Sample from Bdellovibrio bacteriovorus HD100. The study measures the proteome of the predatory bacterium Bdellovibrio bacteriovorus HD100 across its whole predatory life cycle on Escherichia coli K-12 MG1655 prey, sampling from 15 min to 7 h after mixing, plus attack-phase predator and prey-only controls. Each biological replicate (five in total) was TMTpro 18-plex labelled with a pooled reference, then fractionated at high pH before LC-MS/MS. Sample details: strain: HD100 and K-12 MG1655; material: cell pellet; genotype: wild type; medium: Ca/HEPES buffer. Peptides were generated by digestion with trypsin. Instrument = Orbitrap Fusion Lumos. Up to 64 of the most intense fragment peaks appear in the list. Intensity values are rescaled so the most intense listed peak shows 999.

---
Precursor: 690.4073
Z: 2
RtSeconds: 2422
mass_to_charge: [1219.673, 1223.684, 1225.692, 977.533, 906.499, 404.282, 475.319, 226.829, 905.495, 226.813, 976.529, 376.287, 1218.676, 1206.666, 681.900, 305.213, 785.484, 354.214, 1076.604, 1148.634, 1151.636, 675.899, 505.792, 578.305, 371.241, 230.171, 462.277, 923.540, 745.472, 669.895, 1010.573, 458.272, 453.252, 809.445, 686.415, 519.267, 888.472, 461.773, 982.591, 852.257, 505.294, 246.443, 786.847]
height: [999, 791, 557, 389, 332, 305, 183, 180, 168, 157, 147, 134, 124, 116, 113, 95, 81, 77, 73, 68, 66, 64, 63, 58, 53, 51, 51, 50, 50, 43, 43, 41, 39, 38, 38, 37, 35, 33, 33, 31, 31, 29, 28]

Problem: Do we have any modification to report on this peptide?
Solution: Yes - a TMTpro tag on the N-terminus.

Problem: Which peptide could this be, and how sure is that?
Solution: [TMTpro]-VAPGGVHSPVR
Match confidence: high

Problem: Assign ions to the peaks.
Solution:
m/z 305.213: tag ion
m/z 354.214: y3-NH3
m/z 371.241: y3
m/z 376.287: a1
m/z 404.282: b1
m/z 453.252: y9++
m/z 458.272: y4
m/z 461.773: b7++
m/z 475.319: b2
m/z 505.294: b8++
m/z 578.305: y5-NH3
m/z 681.900: p-NH3++
m/z 686.415: b5
m/z 785.484: b6
m/z 888.472: y9-NH3
m/z 905.495: y9
m/z 976.529: y10